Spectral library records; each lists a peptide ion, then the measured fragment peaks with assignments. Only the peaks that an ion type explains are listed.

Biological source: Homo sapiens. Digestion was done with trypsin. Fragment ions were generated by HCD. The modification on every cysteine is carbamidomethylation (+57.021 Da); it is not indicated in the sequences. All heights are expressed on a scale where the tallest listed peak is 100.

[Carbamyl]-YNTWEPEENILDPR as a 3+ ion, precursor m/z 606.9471
(136.076 10) imm Y
(159.092 3) imm W
(175.119 8) y1
(179.082 18) a1
(207.076 9) b1
(216.099 3) internal-NT
(227.101 3) internal-EP
(272.171 100) y2
(288.134 2) internal-TW
(321.118 3) b2
(355.198 3) y6-H2O++
(356.145 3) internal-EPE
(387.197 3) y3
(404.159 2) b3-H2O
(422.169 6) b3
(470.187 5) internal-PEEN
(500.283 13) y4
(541.776 2) y9++
(590.234 2) b4-H2O
(613.367 2) y5
(719.278 2) b5-H2O
(727.405 6) y6
(856.449 2) y7
(1082.546 8) y9
Confidence: 99%

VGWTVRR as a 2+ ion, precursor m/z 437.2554
(112.087 14) imm R-NH3
(129.102 30) a2
(157.097 17) b2
(158.092 7) y1-NH3
(159.091 74) imm W
(175.119 100) y1
(216.113 7) internal-GW-CO
(244.108 12) internal-GW
(343.177 6) b3
(350.698 13) y5-NH3++
(359.210 33) y5++
(387.721 55) y6++
(413.264 13) y3-NH3
(426.214 7) b4-H2O
(428.250 22) precursor-H2O++
(428.746 27) precursor-NH3++
(430.288 9) y3
(444.223 8) b4
(514.309 48) y4-NH3
(531.335 23) y4
(671.399 8) a6
(699.393 33) b6
(700.388 38) y5-NH3
(757.409 80) y6-NH3
(774.433 25) y6
Confidence: 98%

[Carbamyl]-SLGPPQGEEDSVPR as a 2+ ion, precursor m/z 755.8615
(127.087 5) internal-GP-CO
(155.081 5) internal-GP
(175.119 2) y1
(226.117 7) b2-H2O
(244.129 5) b2
(245.076 1) internal-ED
(255.146 1) y2-NH3
(272.172 13) y2
(301.150 6) b3
(316.113 6) internal-GEE
(323.171 2) internal-PPQ
(371.237 2) y3
(380.191 2) b4-H2O
(458.270 5) y4
(557.260 11) y10++
(605.787 100) y11++
(634.298 12) y12++
(690.839 2) y13++
(702.345 2) y6
(831.384 3) y7
(888.405 19) y8
(1016.458 5) y9
(1113.513 34) y10
(1210.567 12) y11
(1267.576 5) y12
Confidence: 99%